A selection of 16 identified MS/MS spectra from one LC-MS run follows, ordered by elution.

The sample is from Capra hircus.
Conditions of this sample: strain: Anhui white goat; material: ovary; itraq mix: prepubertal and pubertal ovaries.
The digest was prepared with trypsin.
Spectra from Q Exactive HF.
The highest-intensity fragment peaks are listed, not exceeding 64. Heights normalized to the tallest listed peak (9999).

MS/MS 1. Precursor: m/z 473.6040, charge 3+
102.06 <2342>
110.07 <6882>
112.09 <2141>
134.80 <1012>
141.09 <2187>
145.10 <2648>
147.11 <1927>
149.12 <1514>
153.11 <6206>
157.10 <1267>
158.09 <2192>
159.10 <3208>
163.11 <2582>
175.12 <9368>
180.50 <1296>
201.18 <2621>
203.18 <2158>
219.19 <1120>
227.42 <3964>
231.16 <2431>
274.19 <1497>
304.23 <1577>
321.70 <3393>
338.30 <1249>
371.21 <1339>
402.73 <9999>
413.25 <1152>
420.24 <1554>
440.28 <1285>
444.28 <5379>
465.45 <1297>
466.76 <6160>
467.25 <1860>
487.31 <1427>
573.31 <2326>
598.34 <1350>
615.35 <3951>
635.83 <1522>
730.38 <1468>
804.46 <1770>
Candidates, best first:
1) [+304.2054]-RVEDQVNVR - almost certain
Residues whose order the peaks leave open: V2-E3, V6-N7
Explained peaks: immonium E (102.06) | immonium R-NH3 (112.09) | y_1-NH3 (158.09) | y_1 (175.12) | b_1^2+ (231.16) | y_2 (274.19) | y_3-NH3 (371.21) | b_4^2+ (402.73) | b_5^2+ (466.76) | y_4 (487.31) | b_7^2+ (573.31) | y_5-NH3 (598.34) | y_5 (615.35) | y_6 (730.38) | b_4 (804.46)

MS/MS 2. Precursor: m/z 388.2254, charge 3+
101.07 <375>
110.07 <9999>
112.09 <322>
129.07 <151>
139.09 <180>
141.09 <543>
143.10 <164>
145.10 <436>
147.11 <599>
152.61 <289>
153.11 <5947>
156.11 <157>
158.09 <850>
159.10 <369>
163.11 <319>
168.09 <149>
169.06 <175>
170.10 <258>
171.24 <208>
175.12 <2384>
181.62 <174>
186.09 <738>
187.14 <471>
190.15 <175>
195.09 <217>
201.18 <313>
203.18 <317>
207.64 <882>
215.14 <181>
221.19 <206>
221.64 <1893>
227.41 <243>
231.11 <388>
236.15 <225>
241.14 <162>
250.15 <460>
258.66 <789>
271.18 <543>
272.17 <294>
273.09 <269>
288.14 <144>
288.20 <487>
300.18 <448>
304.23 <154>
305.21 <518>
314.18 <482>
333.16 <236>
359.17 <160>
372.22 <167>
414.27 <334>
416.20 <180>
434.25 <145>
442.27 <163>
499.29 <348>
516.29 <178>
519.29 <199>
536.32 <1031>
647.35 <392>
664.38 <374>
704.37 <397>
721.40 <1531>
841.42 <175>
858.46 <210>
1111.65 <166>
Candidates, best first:
1) [+304.2054]-HGQFTLR - almost certain
Residues whose order the peaks leave open: F4-T5
Explained peaks: immonium Q (101.07) | immonium H (110.07) | immonium R-NH3 (112.09) | y_1-NH3 (158.09) | y_1 (175.12) | internal GQ (186.09) | internal TL-CO (187.14) | internal TL (215.14) | b_1^2+ (221.64) | b_2-H2O^2+ (241.14) | b_2^2+ (250.15) | y_2-NH3 (271.18) | y_2 (288.20) | whole tag (305.21) | b_3^2+ (314.18) | internal GQF (333.16) | y_3-NH3 (372.22) | a_1 (414.27) | b_1 (442.27) | b_2 (499.29) | y_4-NH3 (519.29) | y_4 (536.32) | y_5-NH3 (647.35) | y_5 (664.38) | y_6-NH3 (704.37) | y_6 (721.40)

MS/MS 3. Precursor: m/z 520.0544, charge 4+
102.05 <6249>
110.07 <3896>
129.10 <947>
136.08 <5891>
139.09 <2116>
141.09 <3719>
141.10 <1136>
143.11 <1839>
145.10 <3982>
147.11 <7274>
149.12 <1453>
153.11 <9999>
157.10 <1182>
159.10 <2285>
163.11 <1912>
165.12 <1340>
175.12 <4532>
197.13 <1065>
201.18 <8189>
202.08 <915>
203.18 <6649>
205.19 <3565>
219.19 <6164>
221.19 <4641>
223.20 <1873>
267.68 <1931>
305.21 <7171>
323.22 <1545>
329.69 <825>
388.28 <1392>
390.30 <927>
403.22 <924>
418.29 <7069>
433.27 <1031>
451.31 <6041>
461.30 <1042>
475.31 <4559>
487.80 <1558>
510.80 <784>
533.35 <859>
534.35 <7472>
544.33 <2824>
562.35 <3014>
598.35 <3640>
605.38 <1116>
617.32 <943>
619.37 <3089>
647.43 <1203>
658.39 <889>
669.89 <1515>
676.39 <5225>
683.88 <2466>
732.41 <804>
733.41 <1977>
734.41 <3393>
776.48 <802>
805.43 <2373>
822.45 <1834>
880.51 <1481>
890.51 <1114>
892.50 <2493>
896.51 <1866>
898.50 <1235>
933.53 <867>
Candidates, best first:
1) [+304.2054]-LGSNEK[+304.2054]EIM[+15.9949]K[+304.2054] - almost certain
Residues whose order the peaks leave open: none
Explained peaks: immonium E (102.05) | whole tag (305.21) | a_1 (390.30) | b_1 (418.29) | y_1 (451.31) | b_2 (475.31) | a_3 (534.35) | b_3-H2O (544.33) | b_3 (562.35) | y_2 (598.35) | b_6^2+ (619.37) | b_4-H2O (658.39) | b_4 (676.39) | b_7^2+ (683.88) | y_4-CH4SO (776.48) | b_5 (805.43) | y_4-H2O (822.45)

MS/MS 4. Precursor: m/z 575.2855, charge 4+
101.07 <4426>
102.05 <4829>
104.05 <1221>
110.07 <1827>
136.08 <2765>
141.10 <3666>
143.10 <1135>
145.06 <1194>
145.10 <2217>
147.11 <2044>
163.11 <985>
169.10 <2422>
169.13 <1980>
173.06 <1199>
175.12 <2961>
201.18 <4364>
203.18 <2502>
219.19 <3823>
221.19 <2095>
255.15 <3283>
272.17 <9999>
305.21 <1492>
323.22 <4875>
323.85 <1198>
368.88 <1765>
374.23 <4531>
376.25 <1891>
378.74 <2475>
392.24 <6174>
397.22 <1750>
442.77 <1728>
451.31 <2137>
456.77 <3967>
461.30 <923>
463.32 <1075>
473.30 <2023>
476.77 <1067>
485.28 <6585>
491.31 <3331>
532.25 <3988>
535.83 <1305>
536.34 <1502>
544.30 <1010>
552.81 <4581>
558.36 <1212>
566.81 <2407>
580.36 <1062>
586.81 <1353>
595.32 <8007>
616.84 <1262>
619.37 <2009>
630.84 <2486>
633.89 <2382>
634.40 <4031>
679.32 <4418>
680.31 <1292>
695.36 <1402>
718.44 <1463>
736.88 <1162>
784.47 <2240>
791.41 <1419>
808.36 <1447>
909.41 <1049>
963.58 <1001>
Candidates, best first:
1) [+304.2054]-RVSHQGYGAETEFMEPR - almost certain
Residues whose order the peaks leave open: R1-H4, M14-E15
Explained peaks: immonium Q (101.07) | immonium E (102.05) | immonium M (104.05) | immonium H (110.07) | immonium Y (136.08) | y_1 (175.12) | y_2-NH3 (255.15) | y_2 (272.17) | whole tag (305.21) | b_6^3+ (323.85) | b_8^3+ (397.22) | b_5^2+ (456.77) | b_6-NH3^2+ (476.77) | b_6^2+ (485.28) | y_4 (532.25) | b_7^2+ (566.81) | b_8-NH3^2+ (586.81) | b_8^2+ (595.32) | b_9^2+ (630.84) | y_5 (679.32) | b_10^2+ (695.36) | b_11-H2O^2+ (736.88) | b_4 (784.47) | y_6 (808.36) | y_7 (909.41)

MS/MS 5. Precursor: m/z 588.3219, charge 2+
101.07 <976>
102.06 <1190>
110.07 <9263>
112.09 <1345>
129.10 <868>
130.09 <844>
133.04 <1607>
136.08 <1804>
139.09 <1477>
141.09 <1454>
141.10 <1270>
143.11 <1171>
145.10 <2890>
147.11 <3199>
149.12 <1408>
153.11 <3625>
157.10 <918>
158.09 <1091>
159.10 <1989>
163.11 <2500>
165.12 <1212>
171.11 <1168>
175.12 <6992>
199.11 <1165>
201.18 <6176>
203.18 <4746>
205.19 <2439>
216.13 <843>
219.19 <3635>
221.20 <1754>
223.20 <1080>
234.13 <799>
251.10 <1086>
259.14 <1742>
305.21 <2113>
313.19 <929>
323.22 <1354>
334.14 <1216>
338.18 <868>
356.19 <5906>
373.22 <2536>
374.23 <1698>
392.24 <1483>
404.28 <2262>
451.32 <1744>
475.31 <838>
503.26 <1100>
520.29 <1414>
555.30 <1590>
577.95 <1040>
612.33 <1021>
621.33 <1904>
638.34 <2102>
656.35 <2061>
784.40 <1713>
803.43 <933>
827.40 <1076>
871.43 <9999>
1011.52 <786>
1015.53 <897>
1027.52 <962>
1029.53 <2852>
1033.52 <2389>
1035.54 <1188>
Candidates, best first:
1) [+304.2054]-SYTFPTR - almost certain
Protein match: Hypoxia-inducible factor 1-alpha inhibitor (HIF1AN, A0A452ENX7) | Residues whose order the peaks leave open: P5-T6
Explained peaks: immonium R-NH3 (112.09) | immonium Y (136.08) | y_1-NH3 (158.09) | y_1 (175.12) | y_2-NH3 (259.14) | whole tag (305.21) | y_3-NH3 (356.19) | y_3 (373.22) | b_1 (392.24) | y_4-NH3 (503.26) | y_4 (520.29) | b_2 (555.30) | y_5 (621.33) | b_3-H2O (638.34) | b_3 (656.35) | y_6 (784.40) | b_4 (803.43)

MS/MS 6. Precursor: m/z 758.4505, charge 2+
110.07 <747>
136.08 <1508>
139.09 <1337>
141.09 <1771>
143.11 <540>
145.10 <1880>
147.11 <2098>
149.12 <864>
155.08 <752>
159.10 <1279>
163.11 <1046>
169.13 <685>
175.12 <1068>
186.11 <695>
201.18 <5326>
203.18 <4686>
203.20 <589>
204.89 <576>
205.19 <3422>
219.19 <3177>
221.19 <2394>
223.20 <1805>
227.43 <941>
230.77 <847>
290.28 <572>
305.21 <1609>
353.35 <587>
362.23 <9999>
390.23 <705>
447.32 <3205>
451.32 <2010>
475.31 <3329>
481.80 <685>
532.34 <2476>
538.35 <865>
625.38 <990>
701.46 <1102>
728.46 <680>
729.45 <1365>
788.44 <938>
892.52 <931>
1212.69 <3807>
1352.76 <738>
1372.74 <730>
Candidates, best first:
1) [+304.2054]-GIGPVYSSK[+304.2054] - almost certain
Residues whose order the peaks leave open: P4-V5
Explained peaks: immonium Y (136.08) | whole tag (305.21) | b_1 (362.23) | a_2 (447.32) | y_1 (451.32) | b_2 (475.31) | b_3 (532.34) | y_2 (538.35) | y_3 (625.38) | b_5 (728.46) | y_4 (788.44)

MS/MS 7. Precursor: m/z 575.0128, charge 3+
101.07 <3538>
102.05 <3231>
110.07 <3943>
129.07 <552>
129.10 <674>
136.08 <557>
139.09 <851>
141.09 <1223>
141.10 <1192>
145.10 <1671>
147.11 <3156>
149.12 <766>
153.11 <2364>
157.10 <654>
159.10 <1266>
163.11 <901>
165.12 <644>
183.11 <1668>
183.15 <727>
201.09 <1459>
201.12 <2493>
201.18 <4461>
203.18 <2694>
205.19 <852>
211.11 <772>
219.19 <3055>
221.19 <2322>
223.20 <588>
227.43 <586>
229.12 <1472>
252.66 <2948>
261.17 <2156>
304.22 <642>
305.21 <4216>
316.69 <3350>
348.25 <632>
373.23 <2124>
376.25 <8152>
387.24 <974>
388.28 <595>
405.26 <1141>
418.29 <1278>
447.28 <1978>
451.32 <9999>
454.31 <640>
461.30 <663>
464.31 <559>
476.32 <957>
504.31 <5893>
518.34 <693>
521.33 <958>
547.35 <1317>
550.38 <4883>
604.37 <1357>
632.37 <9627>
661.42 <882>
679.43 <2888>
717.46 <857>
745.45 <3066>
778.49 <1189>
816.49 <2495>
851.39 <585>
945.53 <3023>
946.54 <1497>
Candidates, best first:
1) [+304.2054]-AQQLAEVEVK[+304.2054] - almost certain
Protein match: Major vault protein (MVP, A0A452DVK6) | Residues whose order the peaks leave open: none
Explained peaks: immonium Q (101.07) | immonium E (102.05) | internal AE (201.09) | internal EV-CO (201.12) | internal EV-H2O (211.11) | internal EV (229.12) | whole tag (305.21) | a_1 (348.25) | b_1 (376.25) | y_1 (451.32) | a_2 (476.32) | b_2 (504.31) | y_2 (550.38) | a_3 (604.37) | b_3 (632.37) | y_3-H2O (661.42) | y_3 (679.43) | a_4 (717.46) | b_4 (745.45) | y_4 (778.49) | b_5 (816.49) | b_6 (945.53)

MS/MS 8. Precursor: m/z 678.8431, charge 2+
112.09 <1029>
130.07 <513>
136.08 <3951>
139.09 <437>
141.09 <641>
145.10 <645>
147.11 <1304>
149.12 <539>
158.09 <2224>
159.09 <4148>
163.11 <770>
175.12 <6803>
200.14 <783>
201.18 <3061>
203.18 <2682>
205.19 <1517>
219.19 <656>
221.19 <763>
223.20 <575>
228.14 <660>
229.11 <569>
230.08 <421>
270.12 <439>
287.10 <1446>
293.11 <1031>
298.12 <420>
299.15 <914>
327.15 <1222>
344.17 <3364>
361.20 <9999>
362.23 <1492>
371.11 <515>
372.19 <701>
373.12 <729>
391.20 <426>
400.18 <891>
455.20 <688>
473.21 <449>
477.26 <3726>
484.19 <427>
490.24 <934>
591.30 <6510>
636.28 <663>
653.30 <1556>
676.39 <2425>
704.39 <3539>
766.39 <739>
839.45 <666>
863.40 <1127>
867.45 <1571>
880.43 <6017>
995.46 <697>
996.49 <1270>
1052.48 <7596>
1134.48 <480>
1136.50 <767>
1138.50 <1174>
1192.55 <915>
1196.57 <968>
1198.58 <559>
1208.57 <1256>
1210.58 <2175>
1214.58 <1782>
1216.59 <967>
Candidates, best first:
1) [+304.2054]-GDNIYEWR - almost certain
Residues whose order the peaks leave open: none
Explained peaks: immonium R-NH3 (112.09) | immonium Y (136.08) | y_1-NH3 (158.09) | immonium W (159.09) | y_1 (175.12) | internal NI-CO (200.14) | internal NI (228.14) | internal DN (230.08) | internal YE (293.11) | y_2-NH3 (344.17) | y_2 (361.20) | b_1 (362.23) | internal NIY (391.20) | y_3-NH3 (473.21) | b_2 (477.26) | y_3 (490.24) | b_3 (591.30) | y_4-NH3 (636.28) | y_4 (653.30) | a_4 (676.39) | b_4 (704.39) | y_5 (766.39) | y_6-NH3 (863.40) | b_5 (867.45) | y_6 (880.43) | y_7 (995.46) | b_6 (996.49)

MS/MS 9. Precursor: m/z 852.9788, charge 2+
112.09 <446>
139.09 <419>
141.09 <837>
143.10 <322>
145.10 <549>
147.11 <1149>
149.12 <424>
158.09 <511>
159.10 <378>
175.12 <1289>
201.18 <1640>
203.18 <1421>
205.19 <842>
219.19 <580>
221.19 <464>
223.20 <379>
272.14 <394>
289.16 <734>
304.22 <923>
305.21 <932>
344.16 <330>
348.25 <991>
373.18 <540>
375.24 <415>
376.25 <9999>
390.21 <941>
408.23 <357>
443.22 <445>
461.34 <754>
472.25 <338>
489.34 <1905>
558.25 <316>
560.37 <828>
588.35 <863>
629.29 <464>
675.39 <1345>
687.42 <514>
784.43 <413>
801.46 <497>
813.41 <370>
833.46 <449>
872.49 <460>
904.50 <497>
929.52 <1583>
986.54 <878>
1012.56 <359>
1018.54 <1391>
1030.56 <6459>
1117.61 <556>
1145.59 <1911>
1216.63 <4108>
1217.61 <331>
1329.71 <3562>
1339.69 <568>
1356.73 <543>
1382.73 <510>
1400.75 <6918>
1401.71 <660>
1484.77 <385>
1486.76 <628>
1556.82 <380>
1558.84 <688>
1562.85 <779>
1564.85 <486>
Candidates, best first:
1) [+304.2054]-AIADTGANVVVTGGR - almost certain
Protein match: T-complex protein 1 subunit theta (CCT8, A0A452F2N4) | Residues whose order the peaks leave open: none
Explained peaks: immonium R-NH3 (112.09) | y_1-NH3 (158.09) | y_1 (175.12) | y_3-NH3 (272.14) | y_3 (289.16) | internal TGAN (344.16) | a_1 (348.25) | y_4-NH3 (373.18) | b_1 (376.25) | y_4 (390.21) | a_2 (461.34) | y_5-NH3 (472.25) | b_2 (489.34) | b_3 (560.37) | y_6 (588.35) | b_4 (675.39) | y_7 (687.42) | y_8-NH3 (784.43) | y_8 (801.46) | b_6 (833.46) | y_9 (872.49) | b_7 (904.50) | y_10 (929.52) | y_11-H2O (1012.56) | b_8 (1018.54) | y_11 (1030.56) | b_9 (1117.61) | y_12 (1145.59) | y_13 (1216.63) | y_14 (1329.71)

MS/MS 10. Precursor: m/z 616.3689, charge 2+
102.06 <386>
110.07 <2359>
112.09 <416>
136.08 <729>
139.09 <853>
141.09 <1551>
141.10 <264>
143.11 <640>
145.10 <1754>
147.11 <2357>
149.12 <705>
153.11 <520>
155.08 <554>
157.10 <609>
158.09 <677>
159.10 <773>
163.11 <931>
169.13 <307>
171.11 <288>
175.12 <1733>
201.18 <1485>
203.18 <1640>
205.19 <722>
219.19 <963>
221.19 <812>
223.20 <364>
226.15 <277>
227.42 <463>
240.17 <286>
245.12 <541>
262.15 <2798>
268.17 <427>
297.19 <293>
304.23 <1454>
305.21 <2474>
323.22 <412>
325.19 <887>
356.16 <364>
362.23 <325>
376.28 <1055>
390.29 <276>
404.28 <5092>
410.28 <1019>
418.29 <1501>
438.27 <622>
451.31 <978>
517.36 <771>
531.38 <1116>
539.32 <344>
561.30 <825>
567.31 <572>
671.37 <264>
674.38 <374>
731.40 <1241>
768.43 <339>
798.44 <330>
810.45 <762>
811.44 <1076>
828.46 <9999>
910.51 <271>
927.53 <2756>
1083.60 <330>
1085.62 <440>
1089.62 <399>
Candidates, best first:
1) [+304.2054]-VPGLGLESR - almost certain
Residues whose order the peaks leave open: G5-E7
Explained peaks: immonium E (102.06) | immonium R-NH3 (112.09) | y_1-NH3 (158.09) | y_1 (175.12) | y_2-NH3 (245.12) | y_2 (262.15) | internal PGL (268.17) | internal PGLG (325.19) | a_1 (376.28) | b_1 (404.28) | internal PGLGL (438.27) | y_5 (561.30) | internal PGLGLE (567.31) | y_6 (674.38) | y_7 (731.40) | y_8-H2O (810.45) | y_8-NH3 (811.44) | y_8 (828.46)

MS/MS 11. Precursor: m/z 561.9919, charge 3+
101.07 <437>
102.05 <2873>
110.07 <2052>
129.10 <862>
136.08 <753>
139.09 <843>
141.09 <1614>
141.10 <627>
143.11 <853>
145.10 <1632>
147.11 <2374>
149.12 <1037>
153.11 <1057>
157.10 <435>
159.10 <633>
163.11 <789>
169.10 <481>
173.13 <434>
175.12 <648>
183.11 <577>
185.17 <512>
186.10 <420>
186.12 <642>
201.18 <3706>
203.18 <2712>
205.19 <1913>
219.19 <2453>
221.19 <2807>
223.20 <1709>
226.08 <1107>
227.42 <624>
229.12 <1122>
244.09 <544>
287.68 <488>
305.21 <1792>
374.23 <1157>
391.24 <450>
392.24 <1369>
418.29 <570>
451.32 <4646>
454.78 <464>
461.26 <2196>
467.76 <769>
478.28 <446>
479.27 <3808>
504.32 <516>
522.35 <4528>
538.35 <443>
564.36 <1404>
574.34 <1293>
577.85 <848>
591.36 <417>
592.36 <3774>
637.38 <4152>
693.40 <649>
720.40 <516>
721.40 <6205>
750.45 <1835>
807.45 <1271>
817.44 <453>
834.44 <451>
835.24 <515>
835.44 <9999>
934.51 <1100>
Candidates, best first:
1) [+304.2054]-SSLENVLDAK[+304.2054] - almost certain
Residues whose order the peaks leave open: none
Explained peaks: immonium E (102.05) | internal EN (244.09) | whole tag (305.21) | b_1 (392.24) | y_1 (451.32) | b_2-H2O (461.26) | b_2 (479.27) | y_2 (522.35) | a_3 (564.36) | b_3-H2O (574.34) | b_3 (592.36) | y_3 (637.38) | a_4 (693.40) | b_4 (721.40) | y_4 (750.45) | a_5 (807.45) | b_5-H2O (817.44) | b_5 (835.44) | b_6 (934.51)

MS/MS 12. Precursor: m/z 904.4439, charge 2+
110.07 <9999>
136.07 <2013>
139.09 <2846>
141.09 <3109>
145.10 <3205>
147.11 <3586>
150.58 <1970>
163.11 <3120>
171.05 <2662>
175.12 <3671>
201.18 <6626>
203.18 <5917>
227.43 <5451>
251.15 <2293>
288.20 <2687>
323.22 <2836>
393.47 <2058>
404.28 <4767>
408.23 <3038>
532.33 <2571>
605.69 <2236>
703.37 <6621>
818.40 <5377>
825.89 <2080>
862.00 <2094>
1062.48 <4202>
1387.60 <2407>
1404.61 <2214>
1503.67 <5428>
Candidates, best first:
1) [+304.2054]-VQVDEDDFMHIR - almost certain
Residues whose order the peaks leave open: V3-D4, E5-D6, F8-H10
Explained peaks: immonium H (110.07) | y_1 (175.12) | internal HI (251.15) | y_2 (288.20) | b_1 (404.28) | y_3-NH3 (408.23) | b_2 (532.33) | y_5 (703.37) | y_6 (818.40) | y_8 (1062.48) | y_11-NH3 (1387.60) | y_11 (1404.61) | b_10-NH3 (1503.67)

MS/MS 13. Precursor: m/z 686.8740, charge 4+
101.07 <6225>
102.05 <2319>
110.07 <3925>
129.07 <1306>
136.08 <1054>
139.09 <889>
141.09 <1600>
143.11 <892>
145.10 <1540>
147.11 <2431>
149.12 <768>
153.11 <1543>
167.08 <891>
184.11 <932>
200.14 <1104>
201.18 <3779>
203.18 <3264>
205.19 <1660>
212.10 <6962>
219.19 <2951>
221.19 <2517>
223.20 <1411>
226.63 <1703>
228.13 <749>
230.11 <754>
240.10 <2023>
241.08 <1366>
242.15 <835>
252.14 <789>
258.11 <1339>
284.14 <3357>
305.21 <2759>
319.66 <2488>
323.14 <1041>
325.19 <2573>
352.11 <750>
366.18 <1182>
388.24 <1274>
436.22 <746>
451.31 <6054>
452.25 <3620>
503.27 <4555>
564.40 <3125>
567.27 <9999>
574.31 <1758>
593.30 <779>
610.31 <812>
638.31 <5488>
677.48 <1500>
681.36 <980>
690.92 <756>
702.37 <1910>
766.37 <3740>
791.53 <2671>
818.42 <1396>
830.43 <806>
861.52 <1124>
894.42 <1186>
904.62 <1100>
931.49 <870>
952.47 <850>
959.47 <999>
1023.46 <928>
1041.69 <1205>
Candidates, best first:
1) [+304.2054]-M[+15.9949]DAQQEPNIQLDHLNLLK[+304.2054] - almost certain
Protein match: Nucleobindin-1 (NUCB1, A0A452EIH8) | Residues whose order the peaks leave open: P7-H13
Explained peaks: immonium Q (101.07) | immonium E (102.05) | immonium H (110.07) | whole tag (305.21) | internal PNI (325.19) | internal LDH (366.18) | y_1 (451.31) | b_1 (452.25) | b_2-CH4SO (503.27) | y_2 (564.40) | b_2 (567.27) | b_3-CH4SO (574.31) | a_3 (610.31) | b_3 (638.31) | y_3 (677.48) | internal PNIQLD (681.36) | y_9-NH3^2+ (690.92) | b_4-CH4SO (702.37) | b_4 (766.37) | y_4 (791.53) | b_5-CH4SO (830.43) | y_12^2+ (861.52) | b_5 (894.42) | y_5 (904.62) | b_6-CH4SO (959.47) | b_6 (1023.46)

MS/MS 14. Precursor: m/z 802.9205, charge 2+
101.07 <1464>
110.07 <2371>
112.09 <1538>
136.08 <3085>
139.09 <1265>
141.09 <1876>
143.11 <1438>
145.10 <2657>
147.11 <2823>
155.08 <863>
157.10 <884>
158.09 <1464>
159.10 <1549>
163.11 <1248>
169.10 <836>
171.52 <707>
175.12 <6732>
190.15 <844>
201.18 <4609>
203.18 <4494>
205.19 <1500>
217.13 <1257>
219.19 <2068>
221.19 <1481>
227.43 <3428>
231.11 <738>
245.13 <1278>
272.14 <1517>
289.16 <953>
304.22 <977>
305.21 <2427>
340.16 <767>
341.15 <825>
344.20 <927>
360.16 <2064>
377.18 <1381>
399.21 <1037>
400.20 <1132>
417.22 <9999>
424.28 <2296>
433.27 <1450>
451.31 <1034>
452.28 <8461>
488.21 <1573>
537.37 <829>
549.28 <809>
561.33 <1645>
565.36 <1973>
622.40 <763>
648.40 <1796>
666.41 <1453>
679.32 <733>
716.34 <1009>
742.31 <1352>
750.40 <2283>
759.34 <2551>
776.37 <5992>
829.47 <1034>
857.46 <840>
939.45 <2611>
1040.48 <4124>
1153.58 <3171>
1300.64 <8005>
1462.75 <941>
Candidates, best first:
1) [+304.2054]-FITYPFDQNR - almost certain
Residues whose order the peaks leave open: F6-D7
Explained peaks: immonium Q (101.07) | immonium R-NH3 (112.09) | immonium Y (136.08) | y_1-NH3 (158.09) | y_1 (175.12) | internal PF-CO (217.13) | internal PF (245.13) | y_2-NH3 (272.14) | y_2 (289.16) | y_5^2+ (340.16) | internal PFD (360.16) | y_3-H2O (399.21) | y_3-NH3 (400.20) | y_3 (417.22) | a_1 (424.28) | b_1 (452.28) | internal PFDQ (488.21) | a_2 (537.37) | b_2 (565.36) | b_3-H2O (648.40) | b_3 (666.41) | y_5 (679.32) | y_6-NH3 (759.34) | y_6 (776.37) | b_4 (829.47) | y_7 (939.45) | y_8 (1040.48) | y_9 (1153.58)

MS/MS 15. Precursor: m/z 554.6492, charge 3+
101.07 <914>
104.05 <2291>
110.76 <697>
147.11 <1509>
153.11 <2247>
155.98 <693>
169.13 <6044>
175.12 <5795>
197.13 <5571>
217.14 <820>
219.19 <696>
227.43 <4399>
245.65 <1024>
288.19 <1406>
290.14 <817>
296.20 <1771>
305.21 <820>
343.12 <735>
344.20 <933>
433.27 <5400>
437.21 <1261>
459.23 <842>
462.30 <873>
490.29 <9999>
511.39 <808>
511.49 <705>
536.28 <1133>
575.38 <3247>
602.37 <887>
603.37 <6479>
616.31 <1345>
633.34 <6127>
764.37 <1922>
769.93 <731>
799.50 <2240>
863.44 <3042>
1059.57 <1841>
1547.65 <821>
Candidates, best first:
1) [+304.2054]-QGLPVVMPVFDR - almost certain
Protein match: Phosphodiesterase (PDE8B, A0A452FS95) | Residues whose order the peaks leave open: P4-V5
Explained peaks: immonium Q (101.07) | immonium M (104.05) | internal PV-CO (169.13) | y_1 (175.12) | internal PV (197.13) | y_2 (290.14) | internal PVV (296.20) | internal PVF (344.20) | b_1 (433.27) | y_3 (437.21) | internal PVFD (459.23) | a_2 (462.30) | b_2 (490.29) | y_4 (536.28) | a_3 (575.38) | b_3 (603.37) | y_5-NH3 (616.31) | y_5 (633.34) | y_6 (764.37) | b_5 (799.50) | y_7 (863.44) | y_9 (1059.57)

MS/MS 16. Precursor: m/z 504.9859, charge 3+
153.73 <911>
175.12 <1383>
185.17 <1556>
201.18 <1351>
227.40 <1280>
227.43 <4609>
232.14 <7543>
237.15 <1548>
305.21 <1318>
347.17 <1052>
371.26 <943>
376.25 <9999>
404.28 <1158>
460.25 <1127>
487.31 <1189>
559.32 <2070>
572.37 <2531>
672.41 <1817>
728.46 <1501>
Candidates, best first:
1) [+304.2054]-APVVGILVLDGR - almost certain
Protein match: LLGL scribble cell polarity complex component 2 (LLGL2, A0A452EH38) | Residues whose order the peaks leave open: P2-V3, V4-G5
Explained peaks: y_1 (175.12) | y_2 (232.14) | y_3 (347.17) | b_1 (376.25) | y_4 (460.25) | y_5 (559.32) | b_3 (572.37) | y_6 (672.41) | b_5 (728.46)